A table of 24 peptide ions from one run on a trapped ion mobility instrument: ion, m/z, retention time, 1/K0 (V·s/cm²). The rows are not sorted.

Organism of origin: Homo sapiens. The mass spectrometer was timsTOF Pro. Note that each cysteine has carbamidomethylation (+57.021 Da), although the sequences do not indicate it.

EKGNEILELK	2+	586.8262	36.7	0.907
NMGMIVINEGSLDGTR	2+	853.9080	66.5	1.077
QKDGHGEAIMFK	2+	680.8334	23.0	0.951
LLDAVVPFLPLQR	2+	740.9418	96.7	1.017
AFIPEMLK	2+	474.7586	61.9	0.806
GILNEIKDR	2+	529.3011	37.5	0.885
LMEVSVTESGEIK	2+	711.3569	51.9	0.983
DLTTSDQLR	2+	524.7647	33.7	0.850
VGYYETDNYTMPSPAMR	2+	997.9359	58.8	1.140
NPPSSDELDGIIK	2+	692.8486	54.5	0.980
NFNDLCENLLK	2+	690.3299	64.9	0.983
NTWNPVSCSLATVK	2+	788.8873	61.2	1.048
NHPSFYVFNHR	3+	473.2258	35.1	0.783
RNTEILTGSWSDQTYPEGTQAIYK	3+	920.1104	62.3	1.002
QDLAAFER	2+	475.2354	38.1	0.830
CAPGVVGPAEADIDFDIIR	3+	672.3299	84.4	0.999
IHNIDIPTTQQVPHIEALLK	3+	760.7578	70.6	0.992
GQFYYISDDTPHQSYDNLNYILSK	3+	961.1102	77.0	1.038
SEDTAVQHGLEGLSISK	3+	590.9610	50.4	0.791
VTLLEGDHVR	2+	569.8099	34.0	0.926
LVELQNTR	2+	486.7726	29.3	0.841
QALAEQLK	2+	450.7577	27.9	0.822
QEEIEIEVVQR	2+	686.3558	51.4	0.960
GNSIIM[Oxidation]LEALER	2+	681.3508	65.2	0.969